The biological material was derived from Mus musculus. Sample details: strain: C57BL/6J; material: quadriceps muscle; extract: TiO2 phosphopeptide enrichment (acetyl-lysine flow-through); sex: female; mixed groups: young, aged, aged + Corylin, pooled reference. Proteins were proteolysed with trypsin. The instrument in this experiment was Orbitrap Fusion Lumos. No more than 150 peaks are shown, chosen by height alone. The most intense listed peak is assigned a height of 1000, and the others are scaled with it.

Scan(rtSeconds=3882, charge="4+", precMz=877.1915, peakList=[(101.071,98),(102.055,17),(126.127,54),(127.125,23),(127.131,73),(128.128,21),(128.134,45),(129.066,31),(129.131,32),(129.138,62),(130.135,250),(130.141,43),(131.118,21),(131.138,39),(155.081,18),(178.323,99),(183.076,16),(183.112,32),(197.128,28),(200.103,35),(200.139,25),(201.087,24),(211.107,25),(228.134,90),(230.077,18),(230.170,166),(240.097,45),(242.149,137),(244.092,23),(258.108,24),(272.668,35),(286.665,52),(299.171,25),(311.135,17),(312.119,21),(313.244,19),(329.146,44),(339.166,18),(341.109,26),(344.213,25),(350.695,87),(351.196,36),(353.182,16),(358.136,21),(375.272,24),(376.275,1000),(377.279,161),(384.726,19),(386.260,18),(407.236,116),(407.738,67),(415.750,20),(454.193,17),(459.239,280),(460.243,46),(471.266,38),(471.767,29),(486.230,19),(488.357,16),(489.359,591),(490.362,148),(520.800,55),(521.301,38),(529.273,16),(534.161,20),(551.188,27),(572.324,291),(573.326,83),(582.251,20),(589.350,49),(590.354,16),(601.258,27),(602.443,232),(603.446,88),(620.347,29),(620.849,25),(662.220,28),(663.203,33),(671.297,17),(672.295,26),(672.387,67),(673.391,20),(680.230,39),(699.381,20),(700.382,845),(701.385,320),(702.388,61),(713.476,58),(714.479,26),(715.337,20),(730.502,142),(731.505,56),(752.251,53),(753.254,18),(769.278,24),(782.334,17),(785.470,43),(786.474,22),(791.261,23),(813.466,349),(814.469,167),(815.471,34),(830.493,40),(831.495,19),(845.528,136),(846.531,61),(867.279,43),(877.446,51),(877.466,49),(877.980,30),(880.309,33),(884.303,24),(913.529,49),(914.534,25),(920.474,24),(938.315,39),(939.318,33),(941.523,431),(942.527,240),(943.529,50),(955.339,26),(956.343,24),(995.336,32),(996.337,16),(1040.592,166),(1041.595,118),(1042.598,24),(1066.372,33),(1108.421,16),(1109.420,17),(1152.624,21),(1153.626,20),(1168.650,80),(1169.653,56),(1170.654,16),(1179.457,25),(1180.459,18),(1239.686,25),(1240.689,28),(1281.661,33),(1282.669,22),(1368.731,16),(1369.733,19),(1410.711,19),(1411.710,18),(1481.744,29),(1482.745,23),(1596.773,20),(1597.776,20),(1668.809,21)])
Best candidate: (+229.16)-NDLQLQVQAEQDNLADAEERC(+47.98)DQLIK(+229.16) (prob. 85%)
Modified residues: a TMT 6/10/11-plex tag on the N-terminus, trioxidation on C21 and a TMT 6/10/11-plex tag on K26
Formula: C139[13C]8H243N39[15N]2O55S
Precursor mass error: -1.1 ppm
Intensity explained: 80%
Bonds covered: 20 of 25
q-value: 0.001
From protein: Myosin-7 (Myh7, Q91Z83)
Location: 885-910
Taxon: Mus musculus
Neutral mass: 3504.737 Da
Order taken from the database: Q11-A15, R20-C21
Assignments:
ion	m/z
imm Q	101.071
imm E	102.055
tag reporter	126.127
tag reporter	127.125
tag reporter	127.131
tag reporter	128.128
tag reporter	128.134
tag reporter	129.131
tag reporter	129.138
tag reporter	130.135
tag reporter	130.141
tag reporter	131.138
internal AE-H2O	183.076
internal QA	200.103
internal QV-CO	200.139
internal AE	201.087
internal QV	228.134
internal DN	230.077
intact tag	230.170
internal EQ-H2O	240.097
internal LQ	242.149
internal QD	244.092
internal EQ	258.108
internal VQA	299.171
internal QAE-H2O	311.135
internal QAE	329.146
b1	344.213
internal QDN	358.136
y1	376.275
y1+i	377.279
b2	459.239
b2+i	460.243
internal AEER	486.230
y2	489.359
y2+i	490.362
internal RC(+47.98)DQ	551.188
b3	572.324
b3+i	573.326
y3	602.443
y3+i	603.446
a4	672.387
a4+i	673.391
b4	700.382
b4+i	701.385
b4+2i	702.388
y4-NH3	713.476
y4-NH3+i	714.479
y4	730.502
y4+i	731.505
a5	785.470
a5+i	786.474
b5	813.466
b5+i	814.469
b5+2i	815.471
y5	845.528
y5+i	846.531
a6	913.529
a6+i	914.534
b6	941.523
b6+i	942.527
b6+2i	943.529
b7	1040.592
b7+i	1041.595
b7+2i	1042.598
y7	1152.624
y7+i	1153.626
b8	1168.650
b8+i	1169.653
b8+2i	1170.654
b9	1239.686
b9+i	1240.689
y8	1281.661
y8+i	1282.669
b10	1368.731
b10+i	1369.733
y9	1410.711
y9+i	1411.710
y10	1481.744
y10+i	1482.745
y11	1596.773
y11+i	1597.776